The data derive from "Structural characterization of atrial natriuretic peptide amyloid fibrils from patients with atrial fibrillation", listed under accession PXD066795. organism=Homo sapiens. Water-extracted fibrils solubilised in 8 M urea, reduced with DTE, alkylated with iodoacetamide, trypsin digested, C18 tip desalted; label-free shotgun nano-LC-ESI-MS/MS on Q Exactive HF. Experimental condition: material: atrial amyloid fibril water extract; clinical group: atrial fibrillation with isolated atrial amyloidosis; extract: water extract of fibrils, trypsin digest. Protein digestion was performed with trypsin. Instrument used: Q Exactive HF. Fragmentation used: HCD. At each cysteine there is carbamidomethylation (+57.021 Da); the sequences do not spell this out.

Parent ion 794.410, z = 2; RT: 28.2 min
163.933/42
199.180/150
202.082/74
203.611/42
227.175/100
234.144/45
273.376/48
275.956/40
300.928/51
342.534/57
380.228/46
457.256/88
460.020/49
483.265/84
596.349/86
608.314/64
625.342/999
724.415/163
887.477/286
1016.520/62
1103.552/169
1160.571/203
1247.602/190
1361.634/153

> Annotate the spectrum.
457.256 y4 | 625.342 y6 | 724.415 y7 | 887.477 y8 | 1016.520 y9 | 1103.552 y10 | 1160.571 y11 | 1247.602 y12 | 1361.634 y13 | 227.175 b2 | 608.314 y6-NH3 | 199.180 a2 | 202.082 int(NS)

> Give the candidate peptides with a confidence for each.
LLNSGSEYVPAGPQR
Est. probability: 99%

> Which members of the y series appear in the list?
y4, y6, y7, y8, y9, y10, y11, y12 and y13.

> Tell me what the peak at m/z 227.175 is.
m/z 227.175 = b2; the first 2 residues (LL), charge 1+.

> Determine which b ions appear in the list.
b2.